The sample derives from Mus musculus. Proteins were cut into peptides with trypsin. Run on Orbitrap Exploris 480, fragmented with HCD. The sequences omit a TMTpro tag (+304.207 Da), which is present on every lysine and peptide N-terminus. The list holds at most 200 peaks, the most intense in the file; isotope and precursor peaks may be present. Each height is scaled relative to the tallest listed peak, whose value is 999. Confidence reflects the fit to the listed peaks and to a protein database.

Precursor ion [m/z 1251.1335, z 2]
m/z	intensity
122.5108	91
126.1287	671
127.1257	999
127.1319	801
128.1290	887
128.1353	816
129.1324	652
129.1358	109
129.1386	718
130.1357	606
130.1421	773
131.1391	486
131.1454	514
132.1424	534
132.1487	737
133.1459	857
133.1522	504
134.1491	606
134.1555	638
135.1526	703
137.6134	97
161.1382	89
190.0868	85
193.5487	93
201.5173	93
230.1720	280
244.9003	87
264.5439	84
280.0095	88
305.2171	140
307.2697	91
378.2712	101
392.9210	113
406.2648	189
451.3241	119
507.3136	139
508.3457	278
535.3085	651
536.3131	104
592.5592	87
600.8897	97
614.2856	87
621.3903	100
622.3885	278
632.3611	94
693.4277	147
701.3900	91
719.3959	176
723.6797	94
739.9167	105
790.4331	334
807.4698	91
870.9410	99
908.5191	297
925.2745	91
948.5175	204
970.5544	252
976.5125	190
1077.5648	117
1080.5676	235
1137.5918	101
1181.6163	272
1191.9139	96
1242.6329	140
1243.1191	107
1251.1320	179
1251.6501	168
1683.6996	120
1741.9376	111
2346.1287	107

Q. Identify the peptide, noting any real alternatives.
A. TEPSAWTQDTGDTNANGK
Certainty: almost certain, 99%

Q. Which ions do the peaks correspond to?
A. reporter ion 126.1287 | reporter ion 127.1257 | reporter ion 127.1319 | reporter ion 128.1290 | reporter ion 128.1353 | reporter ion 129.1324 | reporter ion 129.1358 | reporter ion 129.1386 | reporter ion 130.1357 | reporter ion 130.1421 | reporter ion 131.1391 | reporter ion 131.1454 | reporter ion 132.1424 | reporter ion 132.1487 | reporter ion 133.1459 | reporter ion 133.1522 | reporter ion 134.1491 | reporter ion 134.1555 | reporter ion 135.1526 | tag ion 305.2171 | a1 378.2712 | b1 406.2648 | y1 451.3241 | a2 507.3136 | y2 508.3457 | b2 535.3085 | b2 isotope 536.3131 | y3 622.3885 | b3 632.3611 | y4 693.4277 | b4-H2O 701.3900 | b4 719.3959 | b5 790.4331 | y5 807.4698 | y6 908.5191 | a6 948.5175 | b6 976.5125 | b7 1077.5648 | y8 1080.5676 | y9 1181.6163 | prec^2 1251.1320

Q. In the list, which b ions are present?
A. b1, b2, b3, b4, b5, b6 and b7.